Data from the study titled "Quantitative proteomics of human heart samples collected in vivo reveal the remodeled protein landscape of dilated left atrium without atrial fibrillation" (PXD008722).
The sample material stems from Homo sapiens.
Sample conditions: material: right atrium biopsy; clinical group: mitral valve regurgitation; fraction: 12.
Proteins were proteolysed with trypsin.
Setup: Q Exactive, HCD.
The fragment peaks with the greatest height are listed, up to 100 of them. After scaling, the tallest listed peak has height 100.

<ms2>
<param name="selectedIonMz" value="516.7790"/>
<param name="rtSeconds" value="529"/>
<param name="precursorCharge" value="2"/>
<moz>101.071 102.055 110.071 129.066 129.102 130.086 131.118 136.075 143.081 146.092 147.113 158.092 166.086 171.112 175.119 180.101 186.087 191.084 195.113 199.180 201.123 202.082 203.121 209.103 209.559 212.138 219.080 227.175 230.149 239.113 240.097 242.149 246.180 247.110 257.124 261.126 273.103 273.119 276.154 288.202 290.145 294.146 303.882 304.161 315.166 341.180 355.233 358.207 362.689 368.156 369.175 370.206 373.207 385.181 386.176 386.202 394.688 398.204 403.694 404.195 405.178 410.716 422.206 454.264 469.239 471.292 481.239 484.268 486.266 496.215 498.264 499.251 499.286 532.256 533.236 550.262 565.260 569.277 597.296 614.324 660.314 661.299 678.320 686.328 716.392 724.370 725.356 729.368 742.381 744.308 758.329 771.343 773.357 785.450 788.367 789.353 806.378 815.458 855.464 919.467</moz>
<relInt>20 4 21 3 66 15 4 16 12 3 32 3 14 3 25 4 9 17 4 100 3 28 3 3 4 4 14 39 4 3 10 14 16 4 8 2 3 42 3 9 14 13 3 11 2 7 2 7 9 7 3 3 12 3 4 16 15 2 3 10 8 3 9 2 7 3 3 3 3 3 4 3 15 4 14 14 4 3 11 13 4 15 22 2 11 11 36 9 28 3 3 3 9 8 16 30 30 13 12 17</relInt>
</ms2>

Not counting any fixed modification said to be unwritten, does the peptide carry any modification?
Yes. What should be reported: oxidation on M7.

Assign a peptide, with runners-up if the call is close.
ILQQQQM[+15.9949]K
Confidence: 0.99
Also possible: n/a

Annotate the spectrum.
147.113,y1 +K
294.146,y2 +M[+15.9949]
422.206,y3 +Q
550.262,y4 +Q
678.320,y5 +Q
806.378,y6 +Q
403.694,y6++
919.467,y7 +L
227.175,b2 +IL
355.233,b3 +Q
129.102,y1-H2O
130.086,y1-NH3
230.149,y2-CH4SO
358.207,y3-CH4SO
404.195,y3-H2O
405.178,y3-NH3
486.266,y4-CH4SO
532.256,y4-H2O
533.236,y4-NH3
614.324,y5-CH4SO
661.299,y5-NH3
742.381,y6-CH4SO
789.353,y6-NH3
855.464,y7-CH4SO
199.180,a2
370.206,internal LQQ
385.181,internal QQQ
498.264,internal LQQQ
101.071,immonium Q

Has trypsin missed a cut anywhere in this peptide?
Zero.